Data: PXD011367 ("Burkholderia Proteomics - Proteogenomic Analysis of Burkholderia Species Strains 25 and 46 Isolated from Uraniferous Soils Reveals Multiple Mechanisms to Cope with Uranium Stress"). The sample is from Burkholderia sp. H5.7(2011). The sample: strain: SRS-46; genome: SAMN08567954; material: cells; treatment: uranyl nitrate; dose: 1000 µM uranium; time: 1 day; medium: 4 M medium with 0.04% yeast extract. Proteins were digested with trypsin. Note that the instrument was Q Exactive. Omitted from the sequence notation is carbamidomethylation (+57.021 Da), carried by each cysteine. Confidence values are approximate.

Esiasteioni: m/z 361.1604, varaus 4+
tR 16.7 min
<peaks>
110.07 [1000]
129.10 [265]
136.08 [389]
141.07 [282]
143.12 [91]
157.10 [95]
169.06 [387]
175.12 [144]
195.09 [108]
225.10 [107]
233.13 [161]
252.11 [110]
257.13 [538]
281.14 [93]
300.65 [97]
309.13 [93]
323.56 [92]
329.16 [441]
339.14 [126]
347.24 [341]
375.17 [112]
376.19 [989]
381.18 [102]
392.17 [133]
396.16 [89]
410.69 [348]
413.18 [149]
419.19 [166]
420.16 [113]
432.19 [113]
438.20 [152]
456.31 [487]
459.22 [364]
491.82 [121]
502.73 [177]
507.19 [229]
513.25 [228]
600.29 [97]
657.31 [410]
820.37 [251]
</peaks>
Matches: {"EGGGHSPYGSHGGSR": "99%"}
PTMs: none | Molecular formula: C58H84N22O22 | Observed mass: 1440.612 Da
Fragment assignments: 110.07 -> immonium H; 136.08 -> immonium Y; 169.06 -> b2-H2O; 175.12 -> y1; 195.09 -> internal GH; 225.10 -> internal HS; 252.11 -> internal GGH; 257.13 -> y5 2+; 300.65 -> y6 2+; 309.13 -> internal GGGH; 329.16 -> y7 2+; 339.14 -> internal GGHS; 376.19 -> y4; 381.18 -> y11 3+; 410.69 -> y8 2+; 419.19 -> y13 3+; 420.16 -> b5-H2O; 438.20 -> y14 3+; 459.22 -> y9 2+; 502.73 -> y10 2+; 507.19 -> b6-H2O; 513.25 -> y5; 600.29 -> y6; 657.31 -> y7; 820.37 -> y8